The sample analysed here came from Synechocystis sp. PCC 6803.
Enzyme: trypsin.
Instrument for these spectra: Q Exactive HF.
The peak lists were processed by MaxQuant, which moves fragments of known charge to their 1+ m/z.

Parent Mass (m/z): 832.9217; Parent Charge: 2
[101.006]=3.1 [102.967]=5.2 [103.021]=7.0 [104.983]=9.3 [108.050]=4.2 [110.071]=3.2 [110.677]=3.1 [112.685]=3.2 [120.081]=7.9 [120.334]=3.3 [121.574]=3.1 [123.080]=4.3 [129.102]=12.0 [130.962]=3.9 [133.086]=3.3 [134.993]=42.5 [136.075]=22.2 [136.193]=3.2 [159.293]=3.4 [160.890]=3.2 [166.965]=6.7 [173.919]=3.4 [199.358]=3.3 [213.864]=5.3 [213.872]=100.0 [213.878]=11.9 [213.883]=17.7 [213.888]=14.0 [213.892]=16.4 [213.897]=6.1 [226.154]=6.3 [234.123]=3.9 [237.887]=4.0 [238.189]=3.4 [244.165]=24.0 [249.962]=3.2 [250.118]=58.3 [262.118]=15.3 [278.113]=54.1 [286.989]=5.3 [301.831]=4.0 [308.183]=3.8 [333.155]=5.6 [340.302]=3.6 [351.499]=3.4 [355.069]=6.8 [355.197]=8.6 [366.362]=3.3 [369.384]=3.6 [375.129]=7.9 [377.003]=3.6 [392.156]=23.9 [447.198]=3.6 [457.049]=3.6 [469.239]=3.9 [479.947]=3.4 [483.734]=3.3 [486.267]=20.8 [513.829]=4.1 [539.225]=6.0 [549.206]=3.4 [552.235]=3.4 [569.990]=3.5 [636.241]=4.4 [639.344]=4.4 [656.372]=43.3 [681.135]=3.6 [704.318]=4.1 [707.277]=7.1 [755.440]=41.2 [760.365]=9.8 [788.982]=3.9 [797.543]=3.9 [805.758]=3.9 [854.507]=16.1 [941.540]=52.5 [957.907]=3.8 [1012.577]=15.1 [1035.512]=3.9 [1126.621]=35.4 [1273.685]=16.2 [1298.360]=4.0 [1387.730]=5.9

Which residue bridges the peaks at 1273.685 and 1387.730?
The separation is 114.045, consistent with asparagine (N) at residue mass 114.043.

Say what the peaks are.
244.165 -> y(2) +PK | 486.267 -> y(4) +NQ | 656.372 -> y(6) +GI | 755.440 -> y(7) +V | 854.507 -> y(8) +V | 941.540 -> y(9) +S | 1012.577 -> y(10) +A | 1126.621 -> y(11) +N | 1273.685 -> y(12) +F | 1387.730 -> y(13) +N | 278.113 -> b(2) +NY | 392.156 -> b(3) +N | 539.225 -> b(4) +F | 129.102 -> y(1)-H2O | 226.154 -> y(2)-H2O | 355.197 -> y(3)-NH3 | 469.239 -> y(4)-NH3 | 639.344 -> y(6)-NH3 | 375.129 -> b(3)-NH3 | 636.241 -> b(5)-NH3 | 707.277 -> b(6)-NH3 | 250.118 -> a(2) | 234.123 -> int(NF-CO) | 262.118 -> int(NF) | 333.155 -> int(FNA) | 447.198 -> int(NFNA) | 120.081 -> imm. F | 136.075 -> imm. Y

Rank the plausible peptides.
1) NYNFNASVVGINQPK (99%)

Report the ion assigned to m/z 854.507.
m/z 854.507 corresponds to y(8), i.e. the last 8 residues (VVGINQPK), charge 1+.

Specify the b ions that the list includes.
b2, b3 and b4.